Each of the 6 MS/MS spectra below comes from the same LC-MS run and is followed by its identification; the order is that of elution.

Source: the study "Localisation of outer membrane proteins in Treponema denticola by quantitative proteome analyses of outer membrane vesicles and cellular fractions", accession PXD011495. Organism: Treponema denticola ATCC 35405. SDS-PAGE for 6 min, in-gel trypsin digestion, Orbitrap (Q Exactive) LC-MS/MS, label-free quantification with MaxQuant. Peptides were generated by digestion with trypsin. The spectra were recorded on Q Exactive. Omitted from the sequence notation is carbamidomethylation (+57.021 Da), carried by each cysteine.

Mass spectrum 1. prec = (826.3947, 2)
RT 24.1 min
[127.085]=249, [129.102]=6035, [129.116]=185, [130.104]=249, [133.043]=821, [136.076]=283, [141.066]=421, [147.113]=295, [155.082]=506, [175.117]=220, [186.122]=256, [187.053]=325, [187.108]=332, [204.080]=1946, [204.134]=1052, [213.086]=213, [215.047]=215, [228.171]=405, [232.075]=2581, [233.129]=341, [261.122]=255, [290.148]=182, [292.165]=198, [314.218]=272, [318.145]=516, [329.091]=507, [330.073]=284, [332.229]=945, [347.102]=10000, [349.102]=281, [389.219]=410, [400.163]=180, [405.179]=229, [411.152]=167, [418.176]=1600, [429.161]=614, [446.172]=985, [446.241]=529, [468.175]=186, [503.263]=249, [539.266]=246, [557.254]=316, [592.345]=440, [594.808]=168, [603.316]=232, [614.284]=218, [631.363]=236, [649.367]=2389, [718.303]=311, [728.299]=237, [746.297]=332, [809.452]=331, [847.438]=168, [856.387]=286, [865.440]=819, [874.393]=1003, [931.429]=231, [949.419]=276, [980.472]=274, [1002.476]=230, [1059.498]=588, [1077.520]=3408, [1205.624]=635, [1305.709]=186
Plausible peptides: {"CADVKPDTDGPYKGK at M+1": 0.99}
Ion assignments: 127.085 -> int GP-CO; 129.102 -> y1-H2O; 130.104 -> y1-H2O isotope; 133.043 -> a1; 136.076 -> imm. Y; 147.113 -> y1; 155.082 -> int GP; 186.122 -> y2-H2O; 187.108 -> y2-NH3; 204.080 -> a2; 204.134 -> y2; 213.086 -> int PD; 228.171 -> int VK; 232.075 -> b2; 233.129 -> int PY-CO; 261.122 -> int PY; 292.165 -> int YK; 314.218 -> y3-H2O; 318.145 -> int GPY; 329.091 -> b3-H2O; 332.229 -> y3; 347.102 -> b3; 389.219 -> int PYK; 418.176 -> a4; 429.161 -> int PDTD; 446.172 -> b4; 446.241 -> int GPYK; 539.266 -> y10++; 592.345 -> y5; 603.316 -> y11++; 649.367 -> y6; 847.438 -> y8-H2O; 865.440 -> y8; 980.472 -> y9; 1077.520 -> y10; 1205.624 -> y11

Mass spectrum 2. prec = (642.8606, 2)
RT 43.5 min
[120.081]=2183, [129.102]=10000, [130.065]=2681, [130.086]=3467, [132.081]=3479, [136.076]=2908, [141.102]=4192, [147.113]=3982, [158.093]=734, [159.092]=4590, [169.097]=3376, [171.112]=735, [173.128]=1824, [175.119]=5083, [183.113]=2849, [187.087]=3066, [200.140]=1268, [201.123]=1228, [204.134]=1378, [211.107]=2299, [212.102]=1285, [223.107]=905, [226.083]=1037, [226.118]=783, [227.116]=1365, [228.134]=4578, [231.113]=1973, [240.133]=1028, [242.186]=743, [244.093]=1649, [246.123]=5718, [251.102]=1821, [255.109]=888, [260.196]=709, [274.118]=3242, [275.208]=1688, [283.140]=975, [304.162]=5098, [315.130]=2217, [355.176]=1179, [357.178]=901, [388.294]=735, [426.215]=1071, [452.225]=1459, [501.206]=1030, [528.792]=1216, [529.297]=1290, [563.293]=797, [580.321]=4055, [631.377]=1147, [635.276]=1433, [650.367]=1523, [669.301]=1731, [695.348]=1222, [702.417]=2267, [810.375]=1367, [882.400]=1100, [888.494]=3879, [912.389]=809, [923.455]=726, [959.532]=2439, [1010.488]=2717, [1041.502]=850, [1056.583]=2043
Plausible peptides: {"INPAWANEIKK at M+1": 0.99}
Ion assignments: 129.102 -> y1-H2O; 130.086 -> y1-NH3; 147.113 -> y1; 159.092 -> imm. W; 200.140 -> a2; 211.107 -> b2-NH3; 228.134 -> b2; 275.208 -> y2; 283.140 -> int NPA; 315.130 -> int ANE; 355.176 -> int PAW; 357.178 -> int NEI; 388.294 -> y3; 426.215 -> int PAWA; 501.206 -> int WANE; 528.792 -> y9++; 529.297 -> y9++ isotope; 631.377 -> y5; 669.301 -> int PAWANE; 702.417 -> y6; 888.494 -> y7; 959.532 -> y8; 1056.583 -> y9

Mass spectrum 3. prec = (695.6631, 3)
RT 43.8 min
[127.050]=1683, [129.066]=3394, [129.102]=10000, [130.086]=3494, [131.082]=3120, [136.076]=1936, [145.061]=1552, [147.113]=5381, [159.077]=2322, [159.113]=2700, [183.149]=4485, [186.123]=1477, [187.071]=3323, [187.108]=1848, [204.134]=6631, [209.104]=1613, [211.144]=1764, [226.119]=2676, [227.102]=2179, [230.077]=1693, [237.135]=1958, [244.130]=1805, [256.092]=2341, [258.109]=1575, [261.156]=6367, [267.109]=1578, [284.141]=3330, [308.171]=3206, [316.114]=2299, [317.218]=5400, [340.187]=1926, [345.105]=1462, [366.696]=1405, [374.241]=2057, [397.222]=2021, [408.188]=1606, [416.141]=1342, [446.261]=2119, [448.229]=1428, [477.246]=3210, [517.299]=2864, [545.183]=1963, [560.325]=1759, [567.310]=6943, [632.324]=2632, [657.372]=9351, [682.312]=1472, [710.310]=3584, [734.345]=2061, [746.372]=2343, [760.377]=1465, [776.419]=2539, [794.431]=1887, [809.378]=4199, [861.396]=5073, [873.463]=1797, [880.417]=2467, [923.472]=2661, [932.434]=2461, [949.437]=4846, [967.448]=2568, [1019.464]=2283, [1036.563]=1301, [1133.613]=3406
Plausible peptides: {"GSEEVAHVASVSAN[+0.9840]NDAEIGK": 0.90, "GSEEVAHVASVSANN[+0.9840]DAEIGK": 0.10}
Ion assignments (best match): 127.050 -> b2-H2O; 129.102 -> y1-H2O; 130.086 -> y1-NH3; 145.061 -> b2; 147.113 -> y1; 159.113 -> y3++; 186.123 -> y2-H2O; 187.108 -> y2-NH3; 204.134 -> y2; 256.092 -> b3-H2O; 308.171 -> int VAH; 316.114 -> int DAE; 317.218 -> y3; 345.105 -> int N[+0.9840]ND; 416.141 -> int AN[+0.9840]ND; 446.261 -> y4; 517.299 -> y5; 632.324 -> y6; 682.312 -> a7; 710.310 -> b7; 746.372 -> y7; 809.378 -> b8; 861.396 -> y8; 880.417 -> b9; 932.434 -> y9; 949.437 -> b10-H2O; 967.448 -> b10; 1019.464 -> y10

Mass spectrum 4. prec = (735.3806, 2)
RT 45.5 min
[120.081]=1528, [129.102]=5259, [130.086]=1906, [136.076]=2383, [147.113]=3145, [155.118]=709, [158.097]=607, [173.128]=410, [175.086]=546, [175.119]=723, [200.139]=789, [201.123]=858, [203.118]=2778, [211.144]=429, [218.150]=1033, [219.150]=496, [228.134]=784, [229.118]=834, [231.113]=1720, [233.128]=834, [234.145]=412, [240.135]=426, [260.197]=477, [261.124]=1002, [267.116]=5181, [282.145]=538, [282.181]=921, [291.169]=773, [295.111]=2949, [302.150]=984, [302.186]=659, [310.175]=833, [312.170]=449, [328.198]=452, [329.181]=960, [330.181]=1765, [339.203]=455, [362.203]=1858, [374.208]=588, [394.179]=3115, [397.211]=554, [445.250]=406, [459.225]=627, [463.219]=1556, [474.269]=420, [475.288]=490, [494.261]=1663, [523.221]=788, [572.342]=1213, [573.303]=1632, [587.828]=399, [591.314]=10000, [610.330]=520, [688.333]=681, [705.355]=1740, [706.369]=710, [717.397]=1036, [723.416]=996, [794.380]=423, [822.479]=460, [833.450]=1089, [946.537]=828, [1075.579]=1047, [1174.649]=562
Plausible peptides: {"M[+15.9949]FVEIKNPPSYK at M+1": 0.99}
Ion assignments: 120.081 -> imm. F; 129.102 -> y1-H2O; 130.086 -> y1-NH3; 136.076 -> imm. Y; 147.113 -> y1; 201.123 -> int VE-CO; 229.118 -> int VE; 231.113 -> b2-CH4SO; 267.116 -> a2; 282.145 -> int PPS; 295.111 -> b2; 310.175 -> y2; 330.181 -> b3-CH4SO; 394.179 -> b3; 397.211 -> y3; 459.225 -> b4-CH4SO; 494.261 -> y4; 523.221 -> b4; 573.303 -> y5-H2O; 587.828 -> y10++; 591.314 -> y5; 688.333 -> y6-NH3; 705.355 -> y6; 833.450 -> y7; 946.537 -> y8; 1075.579 -> y9; 1174.649 -> y10

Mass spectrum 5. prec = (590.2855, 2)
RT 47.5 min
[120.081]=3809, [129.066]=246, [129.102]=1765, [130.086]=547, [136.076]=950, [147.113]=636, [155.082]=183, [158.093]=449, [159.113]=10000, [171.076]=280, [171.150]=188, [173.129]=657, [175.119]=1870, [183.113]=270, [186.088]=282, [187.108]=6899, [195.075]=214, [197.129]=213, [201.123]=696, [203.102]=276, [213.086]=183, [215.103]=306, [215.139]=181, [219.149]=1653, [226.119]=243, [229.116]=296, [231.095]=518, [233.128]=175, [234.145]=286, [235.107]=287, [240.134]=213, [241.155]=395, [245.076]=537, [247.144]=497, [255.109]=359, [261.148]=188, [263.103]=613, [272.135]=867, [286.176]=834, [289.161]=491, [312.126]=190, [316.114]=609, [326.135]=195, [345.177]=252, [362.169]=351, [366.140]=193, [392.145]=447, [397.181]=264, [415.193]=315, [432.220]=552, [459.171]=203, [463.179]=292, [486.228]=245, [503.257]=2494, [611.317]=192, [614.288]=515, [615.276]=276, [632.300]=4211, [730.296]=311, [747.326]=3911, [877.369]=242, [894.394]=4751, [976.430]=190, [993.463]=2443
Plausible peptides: {"SVVFDEAE[+14.0157]NR": 0.90}
Ion assignments: 120.081 -> imm. F; 158.093 -> y1-NH3; 159.113 -> a2; 175.119 -> y1; 187.108 -> b2; 215.103 -> int AE[+14.0157]; 219.149 -> int VF-CO; 235.107 -> int FD-CO; 245.076 -> int DE; 247.144 -> int VF; 263.103 -> int FD; 272.135 -> y2-NH3; 286.176 -> b3; 289.161 -> y2; 316.114 -> int DEA; 362.169 -> int VFD; 392.145 -> int FDE; 415.193 -> y3-NH3; 432.220 -> y3; 459.171 -> int DEAE[+14.0157]; 463.179 -> int FDEA; 486.228 -> y4-NH3; 503.257 -> y4; 614.288 -> y5-H2O; 615.276 -> y5-NH3; 632.300 -> y5; 730.296 -> y6-NH3; 747.326 -> y6; 877.369 -> y7-NH3; 894.394 -> y7; 976.430 -> y8-NH3; 993.463 -> y8

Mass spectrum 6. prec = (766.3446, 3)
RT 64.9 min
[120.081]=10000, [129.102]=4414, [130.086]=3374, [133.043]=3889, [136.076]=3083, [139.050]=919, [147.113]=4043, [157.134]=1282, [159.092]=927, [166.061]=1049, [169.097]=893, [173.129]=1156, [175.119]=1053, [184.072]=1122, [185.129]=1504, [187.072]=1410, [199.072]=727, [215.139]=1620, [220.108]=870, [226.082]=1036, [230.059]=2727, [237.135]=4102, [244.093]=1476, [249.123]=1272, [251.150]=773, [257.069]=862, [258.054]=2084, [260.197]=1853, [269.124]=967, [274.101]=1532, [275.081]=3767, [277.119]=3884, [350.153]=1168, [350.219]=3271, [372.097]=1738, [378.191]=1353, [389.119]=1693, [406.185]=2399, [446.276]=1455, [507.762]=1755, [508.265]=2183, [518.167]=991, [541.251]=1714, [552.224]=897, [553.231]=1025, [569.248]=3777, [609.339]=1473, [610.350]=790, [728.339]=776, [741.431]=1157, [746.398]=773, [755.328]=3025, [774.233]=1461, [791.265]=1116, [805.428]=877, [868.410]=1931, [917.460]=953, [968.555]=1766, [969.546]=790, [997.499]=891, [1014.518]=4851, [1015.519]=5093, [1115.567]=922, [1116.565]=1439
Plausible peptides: {"CNNESGEFELTPGNHYWIK at M+2": 0.99}
Ion assignments: 120.081 -> imm. F; 129.102 -> y1-H2O; 130.086 -> y1-NH3; 133.043 -> a1; 136.076 -> imm. Y; 147.113 -> y1; 159.092 -> imm. W; 187.072 -> int GE; 215.139 -> int LT; 226.082 -> int NE-H2O; 244.093 -> int NE; 249.123 -> int EF-CO; 257.069 -> b2-H2O; 258.054 -> b2-NH3; 260.197 -> y2; 269.124 -> int PGN; 275.081 -> b2; 277.119 -> int EF; 372.097 -> b3-NH3; 406.185 -> int PGNH; 446.276 -> y3; 507.762 -> y8++; 508.265 -> y8++ isotope; 518.167 -> b4; 569.248 -> int PGNHY; 609.339 -> y4; 746.398 -> y5; 755.328 -> int PGNHYW; 774.233 -> b7-NH3; 791.265 -> b7; 917.460 -> y7; 997.499 -> y8-NH3; 1014.518 -> y8; 1015.519 -> y8 isotope; 1115.567 -> y9; 1116.565 -> y9 isotope